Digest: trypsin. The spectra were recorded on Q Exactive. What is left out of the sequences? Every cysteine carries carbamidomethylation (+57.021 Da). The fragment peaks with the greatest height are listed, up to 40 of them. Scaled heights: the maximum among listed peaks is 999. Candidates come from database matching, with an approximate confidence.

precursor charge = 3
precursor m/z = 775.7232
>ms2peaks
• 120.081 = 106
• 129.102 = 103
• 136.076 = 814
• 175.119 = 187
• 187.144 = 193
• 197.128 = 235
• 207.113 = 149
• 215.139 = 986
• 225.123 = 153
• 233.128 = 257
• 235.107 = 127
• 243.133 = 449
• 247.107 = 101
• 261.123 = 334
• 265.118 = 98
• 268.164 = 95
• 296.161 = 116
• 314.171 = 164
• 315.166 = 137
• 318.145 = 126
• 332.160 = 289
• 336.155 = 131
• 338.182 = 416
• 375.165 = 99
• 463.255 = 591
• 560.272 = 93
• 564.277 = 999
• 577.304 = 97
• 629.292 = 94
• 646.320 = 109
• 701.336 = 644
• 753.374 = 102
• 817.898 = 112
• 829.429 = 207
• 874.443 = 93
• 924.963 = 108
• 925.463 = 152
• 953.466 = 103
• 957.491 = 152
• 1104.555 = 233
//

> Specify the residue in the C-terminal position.
The residue is arginine (R).

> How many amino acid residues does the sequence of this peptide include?
Residues: 19.

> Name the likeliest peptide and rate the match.
ELAYTLENSSLFQKHPEYR (0.99)

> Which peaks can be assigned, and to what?
120.081 imm. F, 136.076 imm. Y, 175.119 y1, 207.113 int AY-CO, 215.139 a2, 225.123 b2-H2O, 235.107 int AY, 243.133 b2, 247.107 int YT-H2O, 265.118 int YT, 296.161 b3-H2O, 314.171 b3, 318.145 int AYT-H2O, 336.155 int AYT, 338.182 y2, 560.272 b5-H2O, 564.277 y4, 701.336 y5, 753.374 y12++, 817.898 y13++, 829.429 y6, 874.443 y14++, 924.963 y15++, 925.463 y15++ isotope, 957.491 y7, 1104.555 y8